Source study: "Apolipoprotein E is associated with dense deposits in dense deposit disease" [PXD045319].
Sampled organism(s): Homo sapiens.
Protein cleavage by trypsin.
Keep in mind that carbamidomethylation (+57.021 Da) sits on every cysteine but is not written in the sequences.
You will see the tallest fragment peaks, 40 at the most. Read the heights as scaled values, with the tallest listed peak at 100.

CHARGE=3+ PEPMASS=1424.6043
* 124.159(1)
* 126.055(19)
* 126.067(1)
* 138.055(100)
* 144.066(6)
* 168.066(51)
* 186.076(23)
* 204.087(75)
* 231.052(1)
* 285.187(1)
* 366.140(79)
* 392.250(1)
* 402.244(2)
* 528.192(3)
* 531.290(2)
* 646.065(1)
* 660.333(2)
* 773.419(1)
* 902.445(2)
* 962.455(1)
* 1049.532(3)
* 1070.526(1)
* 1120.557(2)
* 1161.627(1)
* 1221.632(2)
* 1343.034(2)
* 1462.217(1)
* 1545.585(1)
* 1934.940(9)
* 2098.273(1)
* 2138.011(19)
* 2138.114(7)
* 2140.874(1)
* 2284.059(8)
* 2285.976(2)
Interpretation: TLAGEN(HexNAc6Hex6Fuc1)QTAFEIEELNR
Certainty: strong
Close rivals: nothing close
PTMs: an N-glycan of composition HexNAc6Hex6Fuc1 on N6 | Formula: C172H279N29O95 | Precursor mass error: +0.4 ppm | Intensity explained: 90% | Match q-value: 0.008 | Species: Homo sapiens | Measured neutral mass: 4270.791 Da | Order not fixed by the main ion series: T1-Q7, L15-R17
Peak annotations: 138.055: ox HexNAc fragment | 366.140: ox HexHexNAc | 204.087: ox HexNAc | 168.066: ox HexNAc-2H2O | 186.076: ox HexNAc-H2O | 2138.011: Y1 | 1934.940: Y0 | 2284.059: Y1+Fuc | 144.066: ox HexNAc fragment | 528.192: ox Hex2HexNAc | 1049.532: y8 | 531.290: y4 | 660.333: y5 | 1120.557: y9 | 402.244: y3 | 1221.632: y10 | 902.445: y7 | 773.419: y6